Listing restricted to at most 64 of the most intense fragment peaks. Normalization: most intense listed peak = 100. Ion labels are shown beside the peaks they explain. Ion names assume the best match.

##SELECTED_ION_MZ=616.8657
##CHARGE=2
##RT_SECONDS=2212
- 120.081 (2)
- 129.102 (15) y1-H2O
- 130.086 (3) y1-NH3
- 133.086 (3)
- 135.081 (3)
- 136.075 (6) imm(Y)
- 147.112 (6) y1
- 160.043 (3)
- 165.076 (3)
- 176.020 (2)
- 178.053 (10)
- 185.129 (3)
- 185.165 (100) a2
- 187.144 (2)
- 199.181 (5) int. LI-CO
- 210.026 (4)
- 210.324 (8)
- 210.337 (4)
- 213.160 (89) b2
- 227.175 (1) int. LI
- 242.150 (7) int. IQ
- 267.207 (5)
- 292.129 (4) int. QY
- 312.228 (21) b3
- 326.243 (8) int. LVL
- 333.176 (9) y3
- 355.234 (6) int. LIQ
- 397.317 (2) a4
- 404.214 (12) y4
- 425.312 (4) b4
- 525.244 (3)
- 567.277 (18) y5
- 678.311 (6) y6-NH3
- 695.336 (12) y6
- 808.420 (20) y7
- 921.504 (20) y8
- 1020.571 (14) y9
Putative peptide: VLVLIQYAGEK [firm, 99%]
PTMs: none
Theoretical neutral mass: 1231.7176 Da
Precursor mass error: -0.6 ppm
Explained intensity: 88%
Bond coverage: 8 of 10
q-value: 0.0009
Protein: VWFD domain-containing protein (BOX15_Mlig026350g1, A0A267GUZ7)
Taxon: Macrostomum lignano
Precursor neutral mass: 1231.717 Da

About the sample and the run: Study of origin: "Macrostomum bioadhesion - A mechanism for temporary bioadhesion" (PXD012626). Sample: Macrostomum lignano. Sample conditions: strain: DV1; material: adhesive footprints. Peptides were produced with trypsin as the protease. Fragmentation was carried out by HCD, with Q Exactive as the instrument.